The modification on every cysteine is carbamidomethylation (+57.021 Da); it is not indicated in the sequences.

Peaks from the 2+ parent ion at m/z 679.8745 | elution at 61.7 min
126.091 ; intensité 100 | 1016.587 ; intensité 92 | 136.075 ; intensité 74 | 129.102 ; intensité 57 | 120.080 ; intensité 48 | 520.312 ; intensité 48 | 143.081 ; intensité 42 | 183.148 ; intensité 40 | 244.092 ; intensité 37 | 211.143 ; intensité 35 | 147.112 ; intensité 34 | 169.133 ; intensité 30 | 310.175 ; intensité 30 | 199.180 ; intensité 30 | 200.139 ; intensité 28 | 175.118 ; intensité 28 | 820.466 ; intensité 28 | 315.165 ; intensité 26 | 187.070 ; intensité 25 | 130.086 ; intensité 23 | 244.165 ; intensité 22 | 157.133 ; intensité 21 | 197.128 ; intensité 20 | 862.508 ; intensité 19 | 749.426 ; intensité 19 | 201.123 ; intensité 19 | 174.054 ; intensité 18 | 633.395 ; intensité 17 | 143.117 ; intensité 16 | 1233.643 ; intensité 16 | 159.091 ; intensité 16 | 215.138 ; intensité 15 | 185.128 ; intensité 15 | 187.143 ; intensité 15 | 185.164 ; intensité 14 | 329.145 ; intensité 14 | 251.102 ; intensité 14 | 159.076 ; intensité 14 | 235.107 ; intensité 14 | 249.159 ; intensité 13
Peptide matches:
  GEGVPVSAIIFGGR (highly likely)
PTMs: none; Theoretical neutral mass: 1357.7354 Da; Mass error: -0.7 ppm; Intensity explained: 23%; Bond coverage: 5 of 13; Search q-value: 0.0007; Residues the ladder does not order: G1-E2, P5-V6, S7-G13
Fragment annotation: y10 1016.59, imm(F) 120.08, b3 244.09, y1 175.12, y8 820.47, b2 187.07, a2 159.08

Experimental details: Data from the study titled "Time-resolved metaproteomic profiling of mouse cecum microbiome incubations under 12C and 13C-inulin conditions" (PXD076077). Digested with trypsin. Which instrument and fragmentation? Orbitrap Fusion and HCD.